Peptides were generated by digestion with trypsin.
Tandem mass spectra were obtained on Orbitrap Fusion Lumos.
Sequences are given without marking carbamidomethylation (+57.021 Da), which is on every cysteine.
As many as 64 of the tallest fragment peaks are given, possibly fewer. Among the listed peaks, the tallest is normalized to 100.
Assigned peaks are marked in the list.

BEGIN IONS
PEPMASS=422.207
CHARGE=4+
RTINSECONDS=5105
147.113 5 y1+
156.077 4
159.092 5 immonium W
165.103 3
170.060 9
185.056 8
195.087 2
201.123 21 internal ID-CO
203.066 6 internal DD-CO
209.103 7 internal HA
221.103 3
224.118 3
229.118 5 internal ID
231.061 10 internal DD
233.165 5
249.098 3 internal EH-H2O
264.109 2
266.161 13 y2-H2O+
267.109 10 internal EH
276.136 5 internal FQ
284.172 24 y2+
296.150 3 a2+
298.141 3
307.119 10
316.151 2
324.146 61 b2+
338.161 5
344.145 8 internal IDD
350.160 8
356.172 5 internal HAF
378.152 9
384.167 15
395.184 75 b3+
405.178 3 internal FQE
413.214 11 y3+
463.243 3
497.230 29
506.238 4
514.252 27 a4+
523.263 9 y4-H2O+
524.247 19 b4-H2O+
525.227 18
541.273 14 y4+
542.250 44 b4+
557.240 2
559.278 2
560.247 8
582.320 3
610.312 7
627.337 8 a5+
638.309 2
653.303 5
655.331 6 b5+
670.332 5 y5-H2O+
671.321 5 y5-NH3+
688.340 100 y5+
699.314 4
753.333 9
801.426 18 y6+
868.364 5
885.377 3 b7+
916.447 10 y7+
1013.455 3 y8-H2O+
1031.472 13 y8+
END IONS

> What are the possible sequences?
WHAFIDDIFQEHK - 99%

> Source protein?
Tyrosinase copper-binding domain-containing protein (g.24547, A0A1B6ERM2, Cuerna arida), residues 313 to 325.

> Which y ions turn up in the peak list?
y1, y2, y3, y4, y5, y6, y7 and y8.